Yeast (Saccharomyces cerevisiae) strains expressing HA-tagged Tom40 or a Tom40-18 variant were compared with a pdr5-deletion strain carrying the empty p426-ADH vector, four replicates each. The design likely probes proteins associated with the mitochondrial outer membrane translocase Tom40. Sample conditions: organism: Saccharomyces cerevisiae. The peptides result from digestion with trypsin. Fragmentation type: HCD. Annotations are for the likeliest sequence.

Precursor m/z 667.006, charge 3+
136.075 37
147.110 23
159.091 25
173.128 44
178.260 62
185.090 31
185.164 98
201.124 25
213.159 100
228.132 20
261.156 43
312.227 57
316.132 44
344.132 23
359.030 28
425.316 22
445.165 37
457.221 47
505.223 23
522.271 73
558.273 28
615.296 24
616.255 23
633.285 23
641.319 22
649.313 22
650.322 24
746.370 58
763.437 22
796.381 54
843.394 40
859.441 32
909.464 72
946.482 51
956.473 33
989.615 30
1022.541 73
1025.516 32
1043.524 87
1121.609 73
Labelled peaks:
147.11  y1 +K
261.16  y2 +N
505.22  y4 +ED
633.29  y5 +Q
746.37  y6 +L
859.44  y7 +L
946.48  y8 +S
1043.52  y9 +P
522.27  y9++
316.13  b2 +WE
445.17  b3 +E
843.39  b7
956.47  b8 +L
616.26  y5-NH3
1025.52  y9-H2O
159.09  imm(W)
Putative peptide: WEEIVADLPSLLQEDNK
ID confidence: 99%
Close rivals: nothing close
Modified residues: none | Elemental formula: C89H139N21O31 | Calculated monoisotopic mass: 1997.9946 Da | Explained intensity: 38% | Cleavages seen: 11 of 16